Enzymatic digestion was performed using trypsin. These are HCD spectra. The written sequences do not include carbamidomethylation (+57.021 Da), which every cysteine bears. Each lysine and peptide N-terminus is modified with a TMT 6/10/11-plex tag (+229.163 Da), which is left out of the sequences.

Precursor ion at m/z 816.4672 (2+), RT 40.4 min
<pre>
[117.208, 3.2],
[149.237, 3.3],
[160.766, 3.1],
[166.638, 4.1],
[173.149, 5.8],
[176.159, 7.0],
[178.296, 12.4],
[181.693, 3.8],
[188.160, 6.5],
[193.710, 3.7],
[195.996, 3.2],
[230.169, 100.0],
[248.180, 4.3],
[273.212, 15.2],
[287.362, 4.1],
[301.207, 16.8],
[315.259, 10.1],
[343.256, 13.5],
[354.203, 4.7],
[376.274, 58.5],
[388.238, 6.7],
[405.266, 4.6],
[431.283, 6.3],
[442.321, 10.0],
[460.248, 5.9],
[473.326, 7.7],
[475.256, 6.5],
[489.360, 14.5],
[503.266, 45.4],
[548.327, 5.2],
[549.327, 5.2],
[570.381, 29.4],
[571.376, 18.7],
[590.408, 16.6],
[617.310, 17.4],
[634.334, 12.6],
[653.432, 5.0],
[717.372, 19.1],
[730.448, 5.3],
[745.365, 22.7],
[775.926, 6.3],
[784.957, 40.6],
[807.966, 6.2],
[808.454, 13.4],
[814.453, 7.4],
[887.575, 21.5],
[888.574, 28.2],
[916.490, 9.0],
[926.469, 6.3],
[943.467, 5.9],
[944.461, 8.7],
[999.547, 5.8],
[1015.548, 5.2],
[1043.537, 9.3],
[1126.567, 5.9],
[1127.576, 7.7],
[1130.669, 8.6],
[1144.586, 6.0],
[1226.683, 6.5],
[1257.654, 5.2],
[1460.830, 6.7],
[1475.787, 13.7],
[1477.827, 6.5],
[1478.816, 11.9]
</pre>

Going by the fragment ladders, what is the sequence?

Charge 2+ and m/z 816.4672 put the neutral mass of the precursor at 1630.920 Da.

y ions, from the C-terminus, starting at water plus a proton (19.018):
y1 376.274: +357.256 = K(+229.16)
y2 489.360: +113.086 = L/I
y3 590.408: +101.048 = T
y? 887.575: +297.167 = a stretch that the mass alone does not identify
The last y ion falls 744.35 short of MH+, which corresponds to a stretch that the mass alone does not identify

b series | from N-terminus | start H+ (1.007):
b1 301.207: +300.200 = A with the terminal +229.16
b2 388.238: +87.031 = S
b3 503.266: +115.028 = D
b4 617.310: +114.044 = N
b5 745.365: +128.055 = Q
b7 943.467: +198.102 = perhaps P + T (order unknown)

From b 943.467, y 590.408 and the neutral mass: 99.06 = V

From these steps alone: ASDNQ<198.102>VTLK. I and L are not distinguished.

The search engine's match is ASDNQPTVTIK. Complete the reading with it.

198.102: PT, 198.100 by calculation
The whole peptide comes to 1630.930 Da, against 1630.920 measured.

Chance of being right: 99%
Peak identities: y1 (376.274); y2 (489.360); y3 (590.408); y6 (887.575); b1 (301.207); b2 (388.238); b3 (503.266); b4 (617.310); b5 (745.365); b7 (943.467); y9-18 (1226.683); b9-17 (1126.567); a1 (273.212); a5 (717.372); precursor-17(2+) (807.966); whole tag (230.169); b9-17+i (1127.576)